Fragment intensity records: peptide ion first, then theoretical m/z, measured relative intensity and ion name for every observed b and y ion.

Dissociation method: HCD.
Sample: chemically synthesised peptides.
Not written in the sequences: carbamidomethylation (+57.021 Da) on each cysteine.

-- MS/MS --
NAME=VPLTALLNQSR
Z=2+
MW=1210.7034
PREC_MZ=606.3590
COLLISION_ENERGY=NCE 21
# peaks
mass 175.119, rel 34, annotation y1
mass 197.128, rel 169, annotation b2
mass 262.151, rel 51, annotation y2
mass 310.213, rel 113, annotation b3
mass 390.210, rel 16, annotation y3
mass 411.260, rel 123, annotation b4
mass 482.297, rel 120, annotation b5
mass 504.252, rel 220, annotation y4
mass 508.298, rel 80, annotation y9(2+)
mass 556.825, rel 1000, annotation y10(2+)
mass 595.381, rel 131, annotation b6
mass 617.337, rel 276, annotation y5
mass 708.465, rel 104, annotation b7
mass 730.421, rel 231, annotation y6
mass 801.458, rel 229, annotation y7
mass 822.508, rel 18, annotation b8
mass 902.505, rel 295, annotation y8
mass 950.567, rel 26, annotation b9
mass 1015.589, rel 237, annotation y9
mass 1112.642, rel 36, annotation y10

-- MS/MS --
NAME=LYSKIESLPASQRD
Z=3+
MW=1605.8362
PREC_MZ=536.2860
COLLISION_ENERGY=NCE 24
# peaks
mass 134.045, rel 4, annotation y1
mass 253.122, rel 4, annotation y4(2+)
mass 277.155, rel 40, annotation b2
mass 290.146, rel 4, annotation y2
mass 337.167, rel 1000, annotation y6(2+)
mass 364.187, rel 4, annotation b3
mass 367.708, rel 3, annotation b6(2+)
mass 393.709, rel 14, annotation y7(2+)
mass 411.224, rel 24, annotation b7(2+)
mass 418.204, rel 16, annotation y3
mass 467.766, rel 32, annotation b8(2+)
mass 492.282, rel 7, annotation b4
mass 505.237, rel 119, annotation y4
mass 516.292, rel 11, annotation b9(2+)
mass 551.811, rel 5, annotation b10(2+)
mass 558.288, rel 7, annotation y10(2+)
mass 576.274, rel 123, annotation y5
mass 605.366, rel 9, annotation b5
mass 622.336, rel 9, annotation y11(2+)
mass 665.852, rel 120, annotation y12(2+)
mass 673.326, rel 499, annotation y6
mass 734.408, rel 16, annotation b6
mass 737.407, rel 3, annotation b13(2+)
mass 747.383, rel 41, annotation y13(2+)
mass 786.410, rel 8, annotation y7
mass 821.440, rel 132, annotation b7
mass 873.442, rel 6, annotation y8
mass 934.524, rel 152, annotation b8
mass 1002.485, rel 6, annotation y9
mass 1115.569, rel 4, annotation y10

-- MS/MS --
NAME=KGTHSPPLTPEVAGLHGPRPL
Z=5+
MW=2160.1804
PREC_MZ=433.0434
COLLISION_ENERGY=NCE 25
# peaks
mass 132.102, rel 28, annotation y1
mass 229.155, rel 26, annotation y2
mass 256.135, rel 13, annotation b5(2+)
mass 304.661, rel 78, annotation b6(2+)
mass 306.515, rel 9, annotation y9(3+)
mass 307.171, rel 22, annotation b9(3+)
mass 338.698, rel 142, annotation y6(2+)
mass 339.538, rel 27, annotation y10(3+)
mass 353.188, rel 453, annotation b7(2+)
mass 395.240, rel 20, annotation y7(2+)
mass 409.730, rel 634, annotation b8(2+)
mass 414.903, rel 1000, annotation y12(3+)
mass 423.751, rel 149, annotation y8(2+)
mass 439.238, rel 10, annotation b13(3+)
mass 448.586, rel 23, annotation y13(3+)
mass 459.269, rel 531, annotation y9(2+)
mass 460.253, rel 523, annotation b9(2+)
mass 482.309, rel 67, annotation y4
mass 508.804, rel 562, annotation y10(2+)
mass 511.262, rel 34, annotation b5
mass 518.631, rel 7, annotation y15(3+)
mass 539.330, rel 211, annotation y5
mass 550.982, rel 11, annotation y16(3+)
mass 573.325, rel 288, annotation y11(2+)
mass 608.315, rel 28, annotation b6
mass 621.851, rel 593, annotation y12(2+)
mass 672.375, rel 13, annotation y13(2+)
mass 676.389, rel 82, annotation y6
mass 705.368, rel 10, annotation b7
mass 789.473, rel 9, annotation y7
mass 818.452, rel 60, annotation b8
mass 846.494, rel 26, annotation y8
mass 917.532, rel 29, annotation y9
mass 919.500, rel 34, annotation b9
mass 1016.600, rel 13, annotation y10

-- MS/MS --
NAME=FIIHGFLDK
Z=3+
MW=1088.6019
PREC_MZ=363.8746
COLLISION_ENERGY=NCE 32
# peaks
mass 147.113, rel 391, annotation y1
mass 256.155, rel 14, annotation b4(2+)
mass 261.160, rel 66, annotation b2
mass 262.140, rel 439, annotation y2
mass 290.160, rel 8, annotation y5(2+)
mass 358.690, rel 1000, annotation y6(2+)
mass 375.224, rel 188, annotation y3
mass 415.232, rel 93, annotation y7(2+)
mass 471.774, rel 14, annotation y8(2+)
mass 522.292, rel 109, annotation y4
mass 568.324, rel 74, annotation b5
mass 579.314, rel 578, annotation y5
mass 715.393, rel 11, annotation b6
mass 716.373, rel 321, annotation y6
mass 829.457, rel 31, annotation y7

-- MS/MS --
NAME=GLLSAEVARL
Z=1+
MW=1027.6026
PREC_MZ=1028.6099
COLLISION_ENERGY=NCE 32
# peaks
mass 284.197, rel 279, annotation b3
mass 288.203, rel 201, annotation y2
mass 371.229, rel 227, annotation b4
mass 458.309, rel 1000, annotation y4
mass 571.309, rel 720, annotation b6
mass 670.377, rel 507, annotation b7
mass 745.420, rel 243, annotation y7
mass 897.515, rel 855, annotation b9

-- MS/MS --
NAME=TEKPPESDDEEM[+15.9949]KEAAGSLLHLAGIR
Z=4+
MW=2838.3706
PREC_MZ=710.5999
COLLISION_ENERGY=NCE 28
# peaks
mass 175.119, rel 46, annotation y1
mass 231.098, rel 107, annotation b2
mass 333.706, rel 108, annotation y6(2+)
mass 345.224, rel 36, annotation y3
mass 359.193, rel 104, annotation b3
mass 390.248, rel 26, annotation y7(2+)
mass 416.262, rel 94, annotation y4
mass 456.245, rel 34, annotation b4
mass 528.296, rel 42, annotation y15(3+)
mass 529.346, rel 146, annotation y5
mass 571.310, rel 37, annotation y16(3+)
mass 589.854, rel 50, annotation y12(2+)
mass 614.324, rel 49, annotation y17(3+)
mass 652.667, rel 43, annotation y18(3+)
mass 654.375, rel 96, annotation y13(2+)
mass 666.405, rel 108, annotation y6
mass 718.423, rel 35, annotation y14(2+)
mass 771.018, rel 57, annotation b21(3+)
mass 779.489, rel 31, annotation y7
mass 795.385, rel 145, annotation y22(3+)
mass 827.736, rel 1000, annotation y23(3+)
mass 851.399, rel 55, annotation b24(3+)
mass 870.434, rel 65, annotation y24(3+)
mass 1192.574, rel 89, annotation y22(2+)

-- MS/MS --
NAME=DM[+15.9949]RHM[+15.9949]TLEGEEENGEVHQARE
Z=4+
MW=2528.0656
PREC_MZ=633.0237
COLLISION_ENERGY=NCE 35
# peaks
mass 148.060, rel 262, annotation y1
mass 278.618, rel 127, annotation b4(2+)
mass 304.162, rel 113, annotation y2
mass 320.662, rel 507, annotation y5(2+)
mass 352.136, rel 278, annotation b5(2+)
mass 370.196, rel 180, annotation y6(2+)
mass 375.199, rel 392, annotation y3
mass 402.660, rel 456, annotation b6(2+)
mass 419.171, rel 78, annotation b3
mass 434.717, rel 48, annotation y7(2+)
mass 459.202, rel 110, annotation b7(2+)
mass 463.228, rel 157, annotation y8(2+)
mass 503.257, rel 784, annotation y4
mass 520.249, rel 207, annotation y9(2+)
mass 523.723, rel 148, annotation b8(2+)
mass 552.234, rel 57, annotation b9(2+)
mass 556.230, rel 214, annotation b4
mass 584.771, rel 249, annotation y10(2+)
mass 616.755, rel 183, annotation b10(2+)
mass 640.316, rel 1000, annotation y5
mass 649.292, rel 241, annotation y11(2+)
mass 681.277, rel 128, annotation b11(2+)
mass 703.265, rel 30, annotation b5
mass 713.813, rel 94, annotation y12(2+)
mass 739.385, rel 426, annotation y6
mass 742.324, rel 188, annotation y13(2+)
mass 745.798, rel 85, annotation b12(2+)
mass 804.313, rel 38, annotation b6
mass 831.330, rel 46, annotation b14(2+)
mass 868.427, rel 104, annotation y7
mass 895.851, rel 44, annotation b15(2+)
mass 925.449, rel 188, annotation y8
mass 1039.492, rel 121, annotation y9
mass 1168.534, rel 60, annotation y10
mass 1297.577, rel 28, annotation y11

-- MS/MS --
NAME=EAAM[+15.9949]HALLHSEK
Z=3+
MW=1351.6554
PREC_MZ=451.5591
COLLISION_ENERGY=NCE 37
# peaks
mass 147.113, rel 864, annotation y1
mass 201.087, rel 73, annotation b2
mass 250.627, rel 213, annotation y4(2+)
mass 276.155, rel 155, annotation y2
mass 307.169, rel 98, annotation y5(2+)
mass 363.187, rel 1000, annotation y3
mass 363.711, rel 53, annotation y6(2+)
mass 399.229, rel 106, annotation y7(2+)
mass 467.759, rel 405, annotation y8(2+)
mass 500.246, rel 665, annotation y4
mass 541.277, rel 144, annotation y9(2+)
mass 613.330, rel 318, annotation y5
mass 726.414, rel 309, annotation y6
mass 797.452, rel 447, annotation y7
mass 934.510, rel 130, annotation y8

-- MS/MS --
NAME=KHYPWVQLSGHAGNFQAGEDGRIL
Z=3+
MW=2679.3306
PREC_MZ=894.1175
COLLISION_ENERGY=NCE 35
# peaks
mass 245.186, rel 52, annotation y2
mass 266.161, rel 533, annotation b2
mass 429.224, rel 601, annotation b3
mass 458.309, rel 1000, annotation y4
mass 573.336, rel 183, annotation y5
mass 667.344, rel 49, annotation b11(2+)
mass 674.336, rel 54, annotation y13(2+)
mass 702.378, rel 49, annotation y6
mass 742.866, rel 72, annotation y14(2+)
mass 759.400, rel 363, annotation y7
mass 771.376, rel 77, annotation y15(2+)
mass 814.892, rel 59, annotation y16(2+)
mass 830.437, rel 505, annotation y8
mass 958.495, rel 243, annotation y9
mass 984.998, rel 85, annotation y19(2+)
mass 1078.038, rel 73, annotation y20(2+)
mass 1105.564, rel 211, annotation y10
mass 1126.564, rel 250, annotation y21(2+)
mass 1196.621, rel 78, annotation b10
mass 1219.607, rel 63, annotation y11
mass 1276.625, rel 281, annotation y23(2+)
mass 1276.628, rel 281, annotation y12
mass 1347.665, rel 227, annotation y13

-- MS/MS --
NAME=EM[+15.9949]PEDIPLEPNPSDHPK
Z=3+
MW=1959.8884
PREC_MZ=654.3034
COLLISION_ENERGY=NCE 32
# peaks
mass 147.113, rel 89, annotation y1
mass 244.166, rel 231, annotation y2
mass 277.085, rel 215, annotation b2
mass 340.672, rel 144, annotation y6(2+)
mass 381.224, rel 185, annotation y3
mass 446.220, rel 419, annotation y8(2+)
mass 496.251, rel 55, annotation y4
mass 583.283, rel 53, annotation y5
mass 615.809, rel 139, annotation y11(2+)
mass 618.208, rel 142, annotation b5
mass 680.336, rel 863, annotation y6
mass 731.292, rel 625, annotation b6
mass 794.379, rel 233, annotation y7
mass 794.386, rel 233, annotation y14(2+)
mass 828.344, rel 61, annotation b7
mass 842.912, rel 90, annotation y15(2+)
mass 891.432, rel 1000, annotation y8
mass 941.428, rel 50, annotation b8
mass 1020.474, rel 143, annotation y9
mass 1133.559, rel 62, annotation y10
mass 1230.611, rel 480, annotation y11

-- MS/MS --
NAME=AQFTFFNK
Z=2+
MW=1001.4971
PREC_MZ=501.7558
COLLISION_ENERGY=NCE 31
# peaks
mass 147.113, rel 130, annotation y1
mass 200.103, rel 861, annotation b2
mass 261.156, rel 327, annotation y2
mass 347.171, rel 79, annotation b3
mass 408.224, rel 369, annotation y3
mass 448.219, rel 26, annotation b4
mass 555.293, rel 274, annotation y4
mass 656.340, rel 379, annotation y5
mass 803.409, rel 1000, annotation y6